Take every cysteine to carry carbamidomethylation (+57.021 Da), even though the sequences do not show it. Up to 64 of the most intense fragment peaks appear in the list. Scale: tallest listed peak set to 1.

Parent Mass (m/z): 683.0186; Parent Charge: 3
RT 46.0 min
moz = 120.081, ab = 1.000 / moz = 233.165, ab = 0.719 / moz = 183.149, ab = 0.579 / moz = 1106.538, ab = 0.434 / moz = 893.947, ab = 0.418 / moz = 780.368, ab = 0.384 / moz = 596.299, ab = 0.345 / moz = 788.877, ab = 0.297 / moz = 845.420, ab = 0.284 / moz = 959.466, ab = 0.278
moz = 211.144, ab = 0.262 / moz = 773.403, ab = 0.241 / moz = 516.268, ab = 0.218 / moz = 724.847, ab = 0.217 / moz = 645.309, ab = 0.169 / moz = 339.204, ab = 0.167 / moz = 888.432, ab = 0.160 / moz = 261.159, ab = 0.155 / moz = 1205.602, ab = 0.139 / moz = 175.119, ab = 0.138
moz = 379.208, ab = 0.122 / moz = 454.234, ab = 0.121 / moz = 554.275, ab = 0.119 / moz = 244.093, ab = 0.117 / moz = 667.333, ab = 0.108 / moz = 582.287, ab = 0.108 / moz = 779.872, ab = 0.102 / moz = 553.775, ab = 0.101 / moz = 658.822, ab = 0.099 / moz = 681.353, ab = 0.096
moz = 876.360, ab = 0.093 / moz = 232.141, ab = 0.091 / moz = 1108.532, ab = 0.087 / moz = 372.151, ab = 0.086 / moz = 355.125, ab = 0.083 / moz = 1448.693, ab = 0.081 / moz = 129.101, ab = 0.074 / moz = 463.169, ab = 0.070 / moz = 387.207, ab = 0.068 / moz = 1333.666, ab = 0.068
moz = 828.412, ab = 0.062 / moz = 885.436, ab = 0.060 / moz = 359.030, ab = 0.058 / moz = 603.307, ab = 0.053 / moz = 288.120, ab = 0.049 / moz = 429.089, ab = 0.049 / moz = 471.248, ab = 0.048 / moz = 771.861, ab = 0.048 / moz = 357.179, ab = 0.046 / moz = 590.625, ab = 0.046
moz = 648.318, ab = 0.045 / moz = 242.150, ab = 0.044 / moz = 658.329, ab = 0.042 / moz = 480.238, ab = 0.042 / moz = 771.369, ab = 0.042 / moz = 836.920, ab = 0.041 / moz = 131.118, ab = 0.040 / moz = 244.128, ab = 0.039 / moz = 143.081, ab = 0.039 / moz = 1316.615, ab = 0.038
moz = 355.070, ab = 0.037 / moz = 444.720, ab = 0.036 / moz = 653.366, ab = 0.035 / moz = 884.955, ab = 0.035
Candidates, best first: {"FLPLQDQVFADKEHFGR": 0.99}
Theoretical neutral mass: 2046.0323 Da
Precursor mass error: +0.8 ppm
Bond coverage: 15 of 16
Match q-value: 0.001
Precursor neutral mass: 2046.034 Da
Specificity: one end was not made by the enzyme
Peak annotations:
moz = 120.081, ab = 1.000, assignment = immonium F / moz = 233.165, ab = 0.719, assignment = a2 / moz = 183.149, ab = 0.579, assignment = int. LP-CO / moz = 1106.538, ab = 0.434, assignment = y9 / moz = 893.947, ab = 0.418, assignment = y15 2+ / moz = 780.368, ab = 0.384, assignment = y13-NH3 2+ / moz = 596.299, ab = 0.345, assignment = y15 3+ / moz = 788.877, ab = 0.297, assignment = y13 2+ / moz = 845.420, ab = 0.284, assignment = y14 2+ / moz = 959.466, ab = 0.278, assignment = y8
moz = 211.144, ab = 0.262, assignment = int. LP / moz = 773.403, ab = 0.241, assignment = y6 / moz = 516.268, ab = 0.218, assignment = y4 / moz = 724.847, ab = 0.217, assignment = y12 2+ / moz = 645.309, ab = 0.169, assignment = y5 / moz = 339.204, ab = 0.167, assignment = int. PLQ / moz = 888.432, ab = 0.160, assignment = y7 / moz = 261.159, ab = 0.155, assignment = b2 / moz = 1205.602, ab = 0.139, assignment = y10 / moz = 175.119, ab = 0.138, assignment = y1
moz = 379.208, ab = 0.122, assignment = y3 / moz = 454.234, ab = 0.121, assignment = none / moz = 554.275, ab = 0.119, assignment = y9 2+ iso1 / moz = 244.093, ab = 0.117, assignment = int. QD / moz = 667.333, ab = 0.108, assignment = y11 2+ / moz = 582.287, ab = 0.108, assignment = int. PLQDQ / moz = 779.872, ab = 0.102, assignment = y13-H2O 2+ / moz = 553.775, ab = 0.101, assignment = y9 2+ / moz = 658.822, ab = 0.099, assignment = y11-NH3 2+ / moz = 681.353, ab = 0.096, assignment = int. PLQDQV
moz = 876.360, ab = 0.093, assignment = none / moz = 232.141, ab = 0.091, assignment = y2 / moz = 1108.532, ab = 0.087, assignment = none / moz = 372.151, ab = 0.086, assignment = int. QDQ / moz = 355.125, ab = 0.083, assignment = none / moz = 1448.693, ab = 0.081, assignment = y12 / moz = 129.101, ab = 0.074, assignment = none / moz = 463.169, ab = 0.070, assignment = none / moz = 387.207, ab = 0.068, assignment = y6 2+ / moz = 1333.666, ab = 0.068, assignment = y11
moz = 828.412, ab = 0.062, assignment = none / moz = 885.436, ab = 0.060, assignment = y15-NH3 2+ / moz = 359.030, ab = 0.058, assignment = none / moz = 603.307, ab = 0.053, assignment = y10 2+ / moz = 288.120, ab = 0.049, assignment = none / moz = 429.089, ab = 0.049, assignment = none / moz = 471.248, ab = 0.048, assignment = none / moz = 771.861, ab = 0.048, assignment = none / moz = 357.179, ab = 0.046, assignment = int. LQD / moz = 590.625, ab = 0.046, assignment = none
moz = 648.318, ab = 0.045, assignment = none / moz = 242.150, ab = 0.044, assignment = int. LQ / moz = 658.329, ab = 0.042, assignment = y11-H2O 2+ / moz = 480.238, ab = 0.042, assignment = y8 2+ / moz = 771.369, ab = 0.042, assignment = none / moz = 836.920, ab = 0.041, assignment = none / moz = 131.118, ab = 0.040, assignment = none / moz = 244.128, ab = 0.039, assignment = int. DK / moz = 143.081, ab = 0.039, assignment = none / moz = 1316.615, ab = 0.038, assignment = none
moz = 355.070, ab = 0.037, assignment = none / moz = 444.720, ab = 0.036, assignment = y7 2+ / moz = 653.366, ab = 0.035, assignment = none / moz = 884.955, ab = 0.035, assignment = none

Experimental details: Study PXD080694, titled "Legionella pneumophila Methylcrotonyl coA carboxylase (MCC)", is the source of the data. Species in the dataset: Legionella pneumophila subsp. pneumophila and Legionella pneumophila subsp. pneumophila str. Philadelphia 1. Sample details: strain: Philadelphia 1 (ATCC 33152); extract: StrepXT affinity purification, SDS-PAGE gel band. The proteins had been digested by trypsin. The data come from Orbitrap Exploris 240.